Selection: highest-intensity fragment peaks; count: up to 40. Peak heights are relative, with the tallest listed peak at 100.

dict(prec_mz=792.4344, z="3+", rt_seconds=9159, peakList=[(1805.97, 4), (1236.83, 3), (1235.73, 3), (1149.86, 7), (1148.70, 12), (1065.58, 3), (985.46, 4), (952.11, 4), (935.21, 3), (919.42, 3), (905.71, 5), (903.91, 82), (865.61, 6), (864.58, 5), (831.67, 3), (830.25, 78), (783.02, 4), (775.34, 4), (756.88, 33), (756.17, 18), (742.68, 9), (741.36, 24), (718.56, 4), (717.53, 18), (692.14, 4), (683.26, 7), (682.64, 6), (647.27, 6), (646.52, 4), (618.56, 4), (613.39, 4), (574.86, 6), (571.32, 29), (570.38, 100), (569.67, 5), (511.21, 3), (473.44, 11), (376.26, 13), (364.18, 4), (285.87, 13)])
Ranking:
1) [+229.1629]-LAAQQPFYSFEFFPPK[+229.1629]	very high
Modified residues: a TMT 6/10/11-plex tag on the N-terminus and a TMT 6/10/11-plex tag on K16; Chemical formula: C112[13C]8H169N21[15N]2O27; Calculated mass: 2374.2767 Da; Mass error: +1.9 ppm; Matched intensity: 83%; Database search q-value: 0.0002; From protein: Methylenetetrahydrofolate reductase 1 (PAPYR_5097, A0ABQ8UQQ9); Position in protein: 12-27; Species: Paratrimastix pyriformis; Measured neutral mass: 2374.281 Da; Order not shown by the fragments: L1-Q4, P6-F7
Labelled peaks:
- y1 +K[+229.1629], 376.26
- y2 +P, 473.44
- y3 +P, 570.38
- y3++, 285.87
- y4 +F, 717.53
- y5 +F, 864.58
- b4, 613.39
- b5 +Q, 741.36
- b7 +PF, 985.46
- b8 +Y, 1148.70
- b8++, 574.86
- b9 +S, 1235.73
- b9++, 618.56
- b10++ +F, 692.14
- b11++ +E, 756.88
- b12++ +F, 830.25
- b13 +F, 1805.97
- b13++, 903.91
- b14++ +P, 952.11
- y3 iso1, 571.32
- y4 iso1, 718.56
- b8 iso1, 1149.86

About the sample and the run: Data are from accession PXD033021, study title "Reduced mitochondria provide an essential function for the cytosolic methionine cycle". Organism: Paratrimastix pyriformis. Conditions of this sample: material: cells; tmt channels: differential centrifugation subcellular fractions (LOPIT). Cleavage enzyme: trypsin. Spectra were recorded on Orbitrap Fusion using CID fragmentation. Fragment tolerance: 0.5 m/z.